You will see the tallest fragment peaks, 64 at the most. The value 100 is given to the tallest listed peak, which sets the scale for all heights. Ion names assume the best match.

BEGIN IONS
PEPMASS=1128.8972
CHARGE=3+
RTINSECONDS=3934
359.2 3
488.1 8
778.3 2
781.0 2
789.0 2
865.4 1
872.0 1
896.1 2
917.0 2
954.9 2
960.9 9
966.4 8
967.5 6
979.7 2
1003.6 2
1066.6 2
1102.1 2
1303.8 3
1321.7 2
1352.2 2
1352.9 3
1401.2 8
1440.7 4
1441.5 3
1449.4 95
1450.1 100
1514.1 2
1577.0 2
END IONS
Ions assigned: {"359.2": "b4", "488.1": "b5", "865.4": "y6", "960.9": "y28-18^3+ or y28-17^3+", "966.4": "y18^2+", "1066.6": "y9", "1303.8": "y25^2+", "1401.2": "y27^2+", "1449.4": "y28^2+", "1514.1": "y29^2+", "1577.0": "y15"}
Suggested sequence: [+42.0106]-SSAAEPPPPPPPESAPSK[+42.0106]PAASIASGGSNSSNK[+229.1629] 90%
Formula: C142[13C]4H231N38[15N]O53 | Calculated mass: 3383.6684 Da | Share of listed intensity explained: 51% | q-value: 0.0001 | Protein: SWI/SNF-related matrix-associated actin-dependent regulator of chromatin subfamily A member 5 (SMARCA5, O60264) | Location: 2-34 | Taxon: Homo sapiens | Measured neutral mass: 3383.670 Da | Residues whose order the peaks leave open: S1-A4, P9-A15, P16-K18, P19-A24, S25-G27, S28-K33

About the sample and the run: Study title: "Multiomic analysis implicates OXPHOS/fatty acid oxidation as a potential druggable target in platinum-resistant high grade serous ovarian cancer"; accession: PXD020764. The biological material was derived from Homo sapiens. Conditions of this sample: material: cells; health: high grade serous ovarian cancer; extract: acetyl-lysine peptide enrichment (acetylome); multiplexed conditions: cell line pairs (platinum-sensitive and resistant), carboplatin 8 h, 24 h or vehicle, plus bridge channel. Protein cleavage by trypsin. Instrument: Orbitrap Fusion (fragmentation by CID). Fragment tolerance: 0.5 m/z.